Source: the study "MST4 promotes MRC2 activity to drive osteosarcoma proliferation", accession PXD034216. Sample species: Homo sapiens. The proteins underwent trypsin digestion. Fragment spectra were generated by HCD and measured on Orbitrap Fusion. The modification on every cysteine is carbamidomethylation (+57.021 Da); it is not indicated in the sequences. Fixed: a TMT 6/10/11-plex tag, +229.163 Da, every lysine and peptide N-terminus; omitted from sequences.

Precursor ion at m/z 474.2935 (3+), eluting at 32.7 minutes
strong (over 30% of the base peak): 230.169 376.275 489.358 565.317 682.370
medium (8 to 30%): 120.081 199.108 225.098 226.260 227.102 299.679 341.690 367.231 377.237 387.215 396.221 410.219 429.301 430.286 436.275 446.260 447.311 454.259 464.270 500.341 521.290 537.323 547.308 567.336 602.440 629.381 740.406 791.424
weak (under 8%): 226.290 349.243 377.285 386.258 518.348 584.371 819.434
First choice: HSLDHLLK (prob. 0.99)
Modifications: only the fixed ones; Chemical formula: C59[13C]8H111N15[15N]2O16; Theoretical neutral mass: 1419.8604 Da; Matched intensity: 47%; Stretches of unproven order: none
Marked peaks: intact tag at 230.169, b4++ at 341.690, b1 at 367.231, y1 at 376.275, b5++ at 410.219, b2 at 454.259, y2 at 489.358, b3 at 567.336, y3 at 602.440, b4 at 682.370, b5 at 819.434